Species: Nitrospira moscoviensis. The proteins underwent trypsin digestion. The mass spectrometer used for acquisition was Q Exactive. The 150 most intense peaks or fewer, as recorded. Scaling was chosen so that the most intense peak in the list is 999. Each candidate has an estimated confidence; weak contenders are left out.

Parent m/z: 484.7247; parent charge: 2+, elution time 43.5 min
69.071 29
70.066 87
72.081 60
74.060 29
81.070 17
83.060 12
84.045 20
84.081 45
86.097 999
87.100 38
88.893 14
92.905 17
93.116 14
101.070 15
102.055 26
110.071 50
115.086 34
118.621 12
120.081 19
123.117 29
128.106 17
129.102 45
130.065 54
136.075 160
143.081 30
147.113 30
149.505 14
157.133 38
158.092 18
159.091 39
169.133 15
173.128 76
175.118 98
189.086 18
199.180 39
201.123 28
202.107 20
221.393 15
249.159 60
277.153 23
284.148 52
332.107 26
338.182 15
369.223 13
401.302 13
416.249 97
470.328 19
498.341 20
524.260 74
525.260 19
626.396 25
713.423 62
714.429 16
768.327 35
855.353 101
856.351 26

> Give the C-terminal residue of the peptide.
It is arginine (R).

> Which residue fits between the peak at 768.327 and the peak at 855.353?
The separation is 87.026, consistent with serine (S) at residue mass 87.032.

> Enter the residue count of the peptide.
The peptide has 7 residues.

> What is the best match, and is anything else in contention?
ISEDWYR
Estimated confidence: firm

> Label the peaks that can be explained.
{"84.05": "immonium E-H2O", "86.10": "immonium L/I", "87.10": "immonium L/I 13C", "102.06": "immonium E", "136.08": "immonium Y", "158.09": "y1-NH3", "159.09": "immonium W", "173.13": "a2", "175.12": "y1", "201.12": "b2", "332.11": "internal-SED", "338.18": "y2", "524.26": "y3", "525.26": "y3 13C", "768.33": "y5", "855.35": "y6", "856.35": "y6 13C"}

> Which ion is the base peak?
m/z 86.097 is labelled immonium L/I, which refers to the immonium ion of leucine or isoleucine.

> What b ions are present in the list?
b2.

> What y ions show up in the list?
y1, y2, y3, y5 and y6.

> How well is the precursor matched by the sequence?
The mass error is -5.3 ppm, as the calculated m/z is 484.7272.